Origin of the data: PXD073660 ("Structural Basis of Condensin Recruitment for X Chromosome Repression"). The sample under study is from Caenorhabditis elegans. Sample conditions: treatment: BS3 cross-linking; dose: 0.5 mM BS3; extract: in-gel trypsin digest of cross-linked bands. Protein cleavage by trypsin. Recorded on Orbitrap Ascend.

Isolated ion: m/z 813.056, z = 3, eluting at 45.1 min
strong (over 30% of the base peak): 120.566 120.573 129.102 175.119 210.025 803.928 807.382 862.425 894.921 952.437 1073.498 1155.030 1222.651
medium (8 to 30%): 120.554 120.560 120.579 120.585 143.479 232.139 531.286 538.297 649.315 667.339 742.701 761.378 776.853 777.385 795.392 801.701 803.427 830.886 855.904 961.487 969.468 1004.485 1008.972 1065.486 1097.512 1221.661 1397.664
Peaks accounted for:
- y1 +R, 175.119
- y4 +VTY, 538.297
- y5 +E, 667.339
- y6 +Q, 795.392
- y9 +SNT, 1097.512
- y14++, 830.886
- y15++ +Q, 894.921
- y16++ +D, 952.437
- y17++ +L, 1008.972
- y18++ +E, 1073.498
- y19++ +Y, 1155.030
- b5, 649.315
- b6 +Q, 777.385
- parent-NH3+++, 807.382
Candidate: KYELDQEVIEASNTQEVTYR with a sodium ion in place of a proton (+21.982 Da) (unlocalised) (highly likely)
Source protein: Chromosome condensation protein dpy-27 (dpy-27, P48996)